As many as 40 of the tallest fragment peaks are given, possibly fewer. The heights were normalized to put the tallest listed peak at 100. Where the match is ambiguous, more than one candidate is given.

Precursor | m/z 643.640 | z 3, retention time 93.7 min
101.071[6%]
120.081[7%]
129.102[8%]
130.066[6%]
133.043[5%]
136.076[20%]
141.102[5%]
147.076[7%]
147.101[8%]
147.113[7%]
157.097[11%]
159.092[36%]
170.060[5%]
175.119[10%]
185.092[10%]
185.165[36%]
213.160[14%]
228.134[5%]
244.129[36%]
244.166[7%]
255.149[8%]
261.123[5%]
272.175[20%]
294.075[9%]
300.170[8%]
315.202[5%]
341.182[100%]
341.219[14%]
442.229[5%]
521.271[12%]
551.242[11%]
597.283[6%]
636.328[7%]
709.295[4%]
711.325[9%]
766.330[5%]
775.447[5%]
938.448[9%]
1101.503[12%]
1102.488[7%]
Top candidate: VLWLSDNPC[Carbamidomethyl]ADHPNYK [90%]
Elemental formula: C86H125N23O26S
Bond coverage: 5 of 15
Precursor neutral mass: 1927.898 Da
Peak labels: y1-H2O at 129.102, Imm-C(cam) at 133.043, Imm-Y at 136.076, y2-NH3(2+) at 147.076, y1 at 147.113, Imm-W at 159.092, a2 at 185.165, b2 at 213.160, y4 at 521.271, y9(2+) at 551.242, y12(2+) at 709.295

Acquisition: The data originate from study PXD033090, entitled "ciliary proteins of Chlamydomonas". Material from Chlamydomonas reinhardtii was analysed. The sample: strain: 21gr (CC-1690, mt+); genotype: wild type; material: cilia. For digestion, trypsin was used. Instrument: Q Exactive HF (fragmentation by HCD).